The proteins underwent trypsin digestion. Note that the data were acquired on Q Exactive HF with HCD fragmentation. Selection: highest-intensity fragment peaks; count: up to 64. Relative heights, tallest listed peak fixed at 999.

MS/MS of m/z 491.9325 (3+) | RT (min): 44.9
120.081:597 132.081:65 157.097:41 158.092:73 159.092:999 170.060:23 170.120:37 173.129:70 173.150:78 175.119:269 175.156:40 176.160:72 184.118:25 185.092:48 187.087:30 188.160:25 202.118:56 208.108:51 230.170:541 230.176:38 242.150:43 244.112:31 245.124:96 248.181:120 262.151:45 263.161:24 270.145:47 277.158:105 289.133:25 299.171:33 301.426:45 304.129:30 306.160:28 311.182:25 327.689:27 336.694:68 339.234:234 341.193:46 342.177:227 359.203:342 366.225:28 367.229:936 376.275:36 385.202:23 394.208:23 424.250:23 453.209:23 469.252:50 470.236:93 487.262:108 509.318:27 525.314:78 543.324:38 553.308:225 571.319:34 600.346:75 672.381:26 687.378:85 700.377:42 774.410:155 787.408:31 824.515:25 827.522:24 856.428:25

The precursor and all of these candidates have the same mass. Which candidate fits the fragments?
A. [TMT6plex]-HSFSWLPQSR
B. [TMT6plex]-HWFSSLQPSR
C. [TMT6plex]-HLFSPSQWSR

B, peptide [TMT6plex]-HWFSSLQPSR. Ion types: b and y; matched: 6 for A, 14 for B and 4 for C.

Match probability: 99%
Identified fragments:
120.081	F immonium
157.097	int PS-CO
158.092	y(1)-NH3
159.092	W immonium
175.119	y(1)
184.118	b(1)^2
185.092	int PS
230.170	whole tag
242.150	int LQ
245.124	y(2)-NH3
262.151	y(2)
277.158	b(2)^2
339.234	a(1)
341.193	y(3)-H2O
342.177	y(3)-NH3
359.203	y(3)
367.229	b(1)
385.202	b(4)-H2O^2
394.208	b(4)^2
469.252	y(4)-H2O
470.236	y(4)-NH3
487.262	y(4)
525.314	a(2)
553.308	b(2)
600.346	y(5)
672.381	a(3)
687.378	y(6)
700.377	b(3)
774.410	y(7)
787.408	b(4)
856.428	b(5)-H2O